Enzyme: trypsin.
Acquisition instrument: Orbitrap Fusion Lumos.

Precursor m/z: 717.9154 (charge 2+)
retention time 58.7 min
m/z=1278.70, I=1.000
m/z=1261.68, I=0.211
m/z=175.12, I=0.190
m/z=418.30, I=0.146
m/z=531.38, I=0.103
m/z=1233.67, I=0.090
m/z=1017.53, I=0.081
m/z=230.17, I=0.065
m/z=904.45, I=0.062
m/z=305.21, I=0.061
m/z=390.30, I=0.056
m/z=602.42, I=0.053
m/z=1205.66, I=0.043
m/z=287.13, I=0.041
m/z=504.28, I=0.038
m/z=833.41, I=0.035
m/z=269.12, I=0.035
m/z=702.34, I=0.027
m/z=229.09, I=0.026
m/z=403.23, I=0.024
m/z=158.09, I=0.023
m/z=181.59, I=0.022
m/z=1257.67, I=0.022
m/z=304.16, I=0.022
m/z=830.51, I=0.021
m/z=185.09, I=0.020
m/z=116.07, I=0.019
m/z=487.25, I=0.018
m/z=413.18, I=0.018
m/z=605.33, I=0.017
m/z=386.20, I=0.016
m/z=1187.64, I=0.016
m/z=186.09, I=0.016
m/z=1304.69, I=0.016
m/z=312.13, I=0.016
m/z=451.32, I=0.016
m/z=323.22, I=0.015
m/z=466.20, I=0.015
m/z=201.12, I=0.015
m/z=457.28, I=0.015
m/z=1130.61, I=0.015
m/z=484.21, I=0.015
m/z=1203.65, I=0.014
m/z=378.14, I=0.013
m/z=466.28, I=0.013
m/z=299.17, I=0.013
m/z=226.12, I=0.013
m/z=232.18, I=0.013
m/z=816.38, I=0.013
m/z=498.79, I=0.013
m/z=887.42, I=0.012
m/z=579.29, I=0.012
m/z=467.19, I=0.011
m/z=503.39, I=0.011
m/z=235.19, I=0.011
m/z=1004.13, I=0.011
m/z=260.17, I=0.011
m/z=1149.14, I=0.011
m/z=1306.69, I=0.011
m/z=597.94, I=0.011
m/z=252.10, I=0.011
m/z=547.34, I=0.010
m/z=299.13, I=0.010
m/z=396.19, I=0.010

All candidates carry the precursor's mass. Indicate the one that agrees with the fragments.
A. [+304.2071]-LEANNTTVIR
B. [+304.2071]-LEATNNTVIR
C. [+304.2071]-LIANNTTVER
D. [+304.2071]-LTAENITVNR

It's C: [+304.2071]-LIANNTTVER.

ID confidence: 99%
Fragment matches: 158.09 = y1-NH3, 175.12 = y1, 287.13 = y2-NH3, 299.17 = internal IAN, 304.16 = y2, 305.21 = whole tag, 386.20 = y3-NH3, 390.30 = a1, 403.23 = y3, 418.30 = b1, 487.25 = y4-NH3, 503.39 = a2, 504.28 = y4, 531.38 = b2, 602.42 = b3, 605.33 = y5, 702.34 = y6-NH3, 816.38 = y7-NH3, 830.51 = b5, 833.41 = y7, 887.42 = y8-NH3, 904.45 = y8, 1017.53 = y9